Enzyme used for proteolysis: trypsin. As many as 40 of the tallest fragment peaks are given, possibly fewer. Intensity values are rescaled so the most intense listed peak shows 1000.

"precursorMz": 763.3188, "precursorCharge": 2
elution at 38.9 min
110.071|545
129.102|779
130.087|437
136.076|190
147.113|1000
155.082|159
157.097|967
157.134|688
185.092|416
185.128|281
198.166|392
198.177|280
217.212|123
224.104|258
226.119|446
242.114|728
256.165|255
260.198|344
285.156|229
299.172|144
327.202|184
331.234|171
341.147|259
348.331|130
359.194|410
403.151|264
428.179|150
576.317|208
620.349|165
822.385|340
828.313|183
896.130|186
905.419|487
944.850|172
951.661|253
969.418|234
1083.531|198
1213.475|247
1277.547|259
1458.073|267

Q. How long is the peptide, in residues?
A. Its length is 14 residues.

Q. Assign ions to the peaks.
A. 147.11 [y1 +K] | 260.20 [y2 +L] | 331.23 [y3 +A] | 576.32 [y5 +NM] | 822.39 [y7 +MD] | 969.42 [y8 +M[Oxidation]] | 185.09 [b2 +SP] | 242.11 [b3 +G] | 428.18 [b5 +AD] | 129.10 [y1-H2O] | 130.09 [y1-NH3] | 905.42 [y8-CH4SO] | 1277.55 [y12-CH4SO] | 224.10 [b3-H2O] | 157.10 [a2] | 155.08 [internal-PG] | 157.13 [internal-AL-CO] | 185.13 [internal-AL] | 226.12 [internal-PGA] | 341.15 [internal-PGAD]

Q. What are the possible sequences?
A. {"SPGADEM[Oxidation]MDNMALK": "very likely, 95%"}

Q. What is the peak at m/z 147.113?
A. The peak at m/z 147.113 is assigned to y1, which represents the last residue (K), charge 1+.

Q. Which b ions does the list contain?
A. b2, b3 and b5.

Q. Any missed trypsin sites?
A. No.

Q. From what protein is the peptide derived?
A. Uncharacterized protein (C4Q310), residues 188 to 201.